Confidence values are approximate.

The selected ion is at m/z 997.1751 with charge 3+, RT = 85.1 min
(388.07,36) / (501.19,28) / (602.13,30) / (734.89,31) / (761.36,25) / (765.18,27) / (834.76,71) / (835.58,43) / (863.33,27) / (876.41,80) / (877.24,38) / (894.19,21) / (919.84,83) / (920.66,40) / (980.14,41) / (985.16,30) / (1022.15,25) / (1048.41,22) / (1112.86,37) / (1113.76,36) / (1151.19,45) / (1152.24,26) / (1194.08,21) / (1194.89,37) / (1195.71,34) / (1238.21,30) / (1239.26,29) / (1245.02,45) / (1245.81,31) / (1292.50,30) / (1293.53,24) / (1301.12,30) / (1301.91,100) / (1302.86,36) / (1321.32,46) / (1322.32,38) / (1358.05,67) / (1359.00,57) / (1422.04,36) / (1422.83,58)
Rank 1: IFSHPDVLAEEPWFGIEQEYTLLQK
Est. probability: 0.99
Precursor error: +4.2 ppm
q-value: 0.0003
Order taken from the database: I1-A9, P12-W13
Labelled peaks: 388.07 = y3; 501.19 = y4; 602.13 = y5; 734.89 = y12 2+; 761.36 = b13 2+; 765.18 = y6; 834.76 = b14 2+; 863.33 = b15 2+; 876.41 = y14 2+; 894.19 = y7; 919.84 = b16 2+; 980.14 = b9; 1022.15 = y8; 1048.41 = b18 2+; 1112.86 = b19 2+; 1151.19 = y9; 1152.24 = y9 13C; 1194.89 = b20 2+; 1238.21 = b11; 1239.26 = b11 13C; 1245.02 = b21 2+; 1292.50 = b22-H2O 2+; 1301.91 = b22 2+; 1321.32 = y11 or y22 2+; 1358.05 = b23 2+; 1422.04 = b24 2+

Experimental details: Enzymatic digestion was performed using trypsin. Fragmented by CID. Expect fragment mass errors of up to 0.5 m/z.